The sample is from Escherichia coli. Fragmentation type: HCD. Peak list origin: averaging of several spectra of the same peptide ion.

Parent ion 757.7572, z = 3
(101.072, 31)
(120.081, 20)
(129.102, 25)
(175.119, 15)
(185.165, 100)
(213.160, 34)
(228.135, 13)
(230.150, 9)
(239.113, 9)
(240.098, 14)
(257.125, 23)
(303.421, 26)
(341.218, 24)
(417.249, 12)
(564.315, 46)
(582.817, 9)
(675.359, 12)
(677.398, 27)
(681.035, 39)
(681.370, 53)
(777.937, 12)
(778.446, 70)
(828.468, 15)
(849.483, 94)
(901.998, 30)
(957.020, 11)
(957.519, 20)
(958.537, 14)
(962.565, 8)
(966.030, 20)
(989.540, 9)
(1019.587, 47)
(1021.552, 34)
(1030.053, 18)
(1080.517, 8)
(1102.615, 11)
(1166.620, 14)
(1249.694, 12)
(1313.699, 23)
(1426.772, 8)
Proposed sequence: LVQQFTKIFM[Oxidation]GLATIFLER
Assignment confidence: confident, 99%
Modified residues: oxidation on M10
Share of listed intensity explained: 79%
Stretches of unproven order: L1-V2, L17-E18
Explained peaks: Q immonium = 101.07 | F immonium = 120.08 | y1 = 175.12 | a2 = 185.17 | b2 = 213.16 | internal VQ = 228.14 | internal TK = 230.15 | internal QQ = 257.13 | b3 = 341.22 | y3 = 417.25 | y4 = 564.32 | y5 = 677.40 | y13 2+ = 777.94 | y6 = 778.45 | y14 2+ = 828.47 | y7 = 849.48 | y15 2+ = 902.00 | y16-H2O 2+ = 957.02 | y16-NH3 2+ = 957.52 | y8 = 962.57 | y16 2+ = 966.03 | y9 = 1019.59 | y17-NH3 2+ = 1021.55 | y17 2+ = 1030.05 | y10-CH4SO = 1102.62 | y10 = 1166.62 | y11-CH4SO = 1249.69 | y11 = 1313.70 | y12 = 1426.77